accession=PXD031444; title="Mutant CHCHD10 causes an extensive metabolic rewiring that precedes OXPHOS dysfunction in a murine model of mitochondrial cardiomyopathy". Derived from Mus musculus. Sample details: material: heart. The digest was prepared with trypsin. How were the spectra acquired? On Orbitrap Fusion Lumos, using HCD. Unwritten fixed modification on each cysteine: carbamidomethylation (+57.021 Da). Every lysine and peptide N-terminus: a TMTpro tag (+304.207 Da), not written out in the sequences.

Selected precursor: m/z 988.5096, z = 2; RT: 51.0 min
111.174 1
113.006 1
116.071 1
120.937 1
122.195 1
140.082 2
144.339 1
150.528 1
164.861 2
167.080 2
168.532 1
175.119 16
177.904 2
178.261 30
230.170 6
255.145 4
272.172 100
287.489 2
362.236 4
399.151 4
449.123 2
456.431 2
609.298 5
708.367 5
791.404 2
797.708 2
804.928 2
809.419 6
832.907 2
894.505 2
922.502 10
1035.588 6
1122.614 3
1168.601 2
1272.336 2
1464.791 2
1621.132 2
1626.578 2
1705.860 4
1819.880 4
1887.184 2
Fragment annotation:
175.119,y1
272.172,y2
362.236,b1
609.298,b3
708.367,b4
809.419,b5
922.502,b6
1035.588,b7
1122.614,b8
255.145,y2-17
791.404,b5-18
894.505,a6
399.151,int. PEGD
Match: GSCVTLLSPSPEGDPR
P(correct): 99%
Calculated mass: 1975.0005 Da | Precursor mass error: +2.1 ppm | Share of listed intensity explained: 66% | Precursor neutral mass: 1975.005 Da